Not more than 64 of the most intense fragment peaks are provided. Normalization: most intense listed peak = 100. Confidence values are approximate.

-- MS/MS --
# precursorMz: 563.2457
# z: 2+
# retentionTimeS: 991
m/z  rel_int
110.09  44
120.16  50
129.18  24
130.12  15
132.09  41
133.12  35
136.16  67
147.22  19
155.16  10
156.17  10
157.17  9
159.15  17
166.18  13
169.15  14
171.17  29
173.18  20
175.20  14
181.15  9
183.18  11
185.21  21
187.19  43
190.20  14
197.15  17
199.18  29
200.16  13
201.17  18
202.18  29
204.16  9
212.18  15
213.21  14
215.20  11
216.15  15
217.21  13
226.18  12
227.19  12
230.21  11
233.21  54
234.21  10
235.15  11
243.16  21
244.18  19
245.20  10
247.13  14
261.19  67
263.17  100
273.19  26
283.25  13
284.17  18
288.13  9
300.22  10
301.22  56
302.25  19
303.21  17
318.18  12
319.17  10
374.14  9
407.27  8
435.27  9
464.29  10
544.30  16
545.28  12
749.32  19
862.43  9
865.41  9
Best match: NEYHYTGEL (confident)
Molecular formula: C50H68N12O18; Theoretical neutral mass: 1124.4775 Da; Cleavages seen: 5 of 8; From protein: Apolipoprotein D (LOC409278, A0A7M7R3H9); Organism: Apis mellifera; Specificity: one end was not made by the enzyme
Interpreted peaks: y1 (132.09); y2 (261.19); y3 (318.18); b3 (407.27); b4 (544.30); b7 (865.41); y2-18 (243.16); y3-18 (300.22); b2-18 (226.18); a2 (216.15); immonium H (110.09); immonium Y (136.16)

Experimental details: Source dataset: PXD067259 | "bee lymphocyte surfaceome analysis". The sample is from Apis mellifera. Recorded for this sample: material: hemocytes; extract: cell-surface tryptic shaving peptides. Proteolysis: trypsin. The mass spectrometer used was Orbitrap Exploris 240, with HCD as the fragmentation method. Fragment masses are of low resolution, good to about 0.5 m/z.